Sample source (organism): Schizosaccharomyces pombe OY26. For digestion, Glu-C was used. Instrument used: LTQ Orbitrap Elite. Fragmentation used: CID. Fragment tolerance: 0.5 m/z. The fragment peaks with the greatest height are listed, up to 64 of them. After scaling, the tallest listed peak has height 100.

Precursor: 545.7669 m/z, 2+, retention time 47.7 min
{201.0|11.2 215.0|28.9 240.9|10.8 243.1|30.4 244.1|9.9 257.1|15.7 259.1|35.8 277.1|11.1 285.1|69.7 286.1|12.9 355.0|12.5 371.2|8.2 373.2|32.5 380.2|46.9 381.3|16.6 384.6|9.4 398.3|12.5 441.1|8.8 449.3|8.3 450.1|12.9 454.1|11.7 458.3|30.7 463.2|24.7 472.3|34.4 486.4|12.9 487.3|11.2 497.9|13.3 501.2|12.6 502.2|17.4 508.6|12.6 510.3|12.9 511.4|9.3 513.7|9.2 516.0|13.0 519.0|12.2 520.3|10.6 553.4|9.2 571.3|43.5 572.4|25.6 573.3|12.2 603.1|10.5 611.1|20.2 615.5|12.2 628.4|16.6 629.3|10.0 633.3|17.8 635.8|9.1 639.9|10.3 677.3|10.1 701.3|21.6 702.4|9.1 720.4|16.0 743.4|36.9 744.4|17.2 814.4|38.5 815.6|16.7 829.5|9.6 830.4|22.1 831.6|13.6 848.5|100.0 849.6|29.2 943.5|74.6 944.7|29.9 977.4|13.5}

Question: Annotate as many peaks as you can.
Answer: y2+ = 277.1; y4+ = 463.2; y5+ = 520.3; y6+ = 633.3; y7+ = 720.4; y8+ = 848.5; y9+ = 977.4; b2+ = 243.1; b3+ = 371.2; b4+ = 458.3; b5+ = 571.3; b6+ = 628.4; b7+ = 743.4; b8+ = 814.4; b9+ = 943.5; b9++ = 472.3; y2-H2O+ = 259.1; y5-H2O+ = 502.2; y8-H2O+ = 830.4; b4-NH3+ = 441.1; b5-H2O+ = 553.4; b7+ M+1 = 744.4; y8-H2O+ M+1 = 831.6; y8+ M+1 = 849.6; b9+ M+1 = 944.7

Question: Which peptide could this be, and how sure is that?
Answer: LEKSLGDAEE, 99%

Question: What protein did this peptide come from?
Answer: GRIP domain-containing protein C119.12 (SPBC119.12, O42903), residues 114 to 123.